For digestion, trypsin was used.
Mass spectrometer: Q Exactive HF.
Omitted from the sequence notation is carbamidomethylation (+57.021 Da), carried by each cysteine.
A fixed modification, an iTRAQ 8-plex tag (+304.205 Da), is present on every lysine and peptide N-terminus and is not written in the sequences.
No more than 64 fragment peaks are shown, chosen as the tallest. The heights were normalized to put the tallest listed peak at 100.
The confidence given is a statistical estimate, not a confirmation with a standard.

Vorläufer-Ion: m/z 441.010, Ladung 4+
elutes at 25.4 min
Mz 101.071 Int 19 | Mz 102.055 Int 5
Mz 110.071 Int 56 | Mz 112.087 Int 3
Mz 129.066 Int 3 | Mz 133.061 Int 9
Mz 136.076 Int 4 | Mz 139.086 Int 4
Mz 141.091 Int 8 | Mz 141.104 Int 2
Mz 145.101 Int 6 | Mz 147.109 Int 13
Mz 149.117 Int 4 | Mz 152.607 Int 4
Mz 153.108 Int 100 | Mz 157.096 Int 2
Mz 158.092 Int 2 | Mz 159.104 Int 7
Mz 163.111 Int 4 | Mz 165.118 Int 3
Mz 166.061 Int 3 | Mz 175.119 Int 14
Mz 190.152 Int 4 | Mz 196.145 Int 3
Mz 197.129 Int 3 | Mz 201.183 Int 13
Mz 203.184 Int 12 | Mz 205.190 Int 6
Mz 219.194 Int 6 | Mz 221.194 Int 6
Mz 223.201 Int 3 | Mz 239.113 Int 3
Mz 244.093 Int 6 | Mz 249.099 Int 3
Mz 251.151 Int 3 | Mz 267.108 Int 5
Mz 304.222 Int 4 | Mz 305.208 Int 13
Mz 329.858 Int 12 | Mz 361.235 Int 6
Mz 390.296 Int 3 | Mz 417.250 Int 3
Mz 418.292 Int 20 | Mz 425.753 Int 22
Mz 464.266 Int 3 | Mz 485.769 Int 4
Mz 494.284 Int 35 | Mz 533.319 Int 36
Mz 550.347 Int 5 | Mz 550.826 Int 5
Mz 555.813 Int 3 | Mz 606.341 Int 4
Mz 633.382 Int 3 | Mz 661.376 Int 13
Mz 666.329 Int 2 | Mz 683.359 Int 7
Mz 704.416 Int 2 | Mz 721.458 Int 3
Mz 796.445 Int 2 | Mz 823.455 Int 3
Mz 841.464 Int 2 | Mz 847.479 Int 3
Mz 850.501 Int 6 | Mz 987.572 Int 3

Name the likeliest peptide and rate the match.
- LDQIHENKR	confident

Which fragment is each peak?
- immonium Q, 101.07
- immonium E, 102.06
- immonium H, 110.07
- immonium R-NH3, 112.09
- y(1)-NH3, 158.09
- y(1), 175.12
- internal-HE-CO, 239.11
- internal-DQ, 244.09
- internal-HE-H2O, 249.10
- internal-IH, 251.15
- internal-HE, 267.11
- y(5)^3, 329.86
- y(3)^2, 361.24
- a(1), 390.30
- y(4)-NH3^2, 417.25
- b(1), 418.29
- y(4)^2, 425.75
- y(5)-NH3^2, 485.77
- y(5)^2, 494.28
- b(2), 533.32
- y(6)^2, 550.83
- y(7)-NH3^2, 606.34
- a(3), 633.38
- b(3), 661.38
- y(3), 721.46
- y(4), 850.50
- y(5), 987.57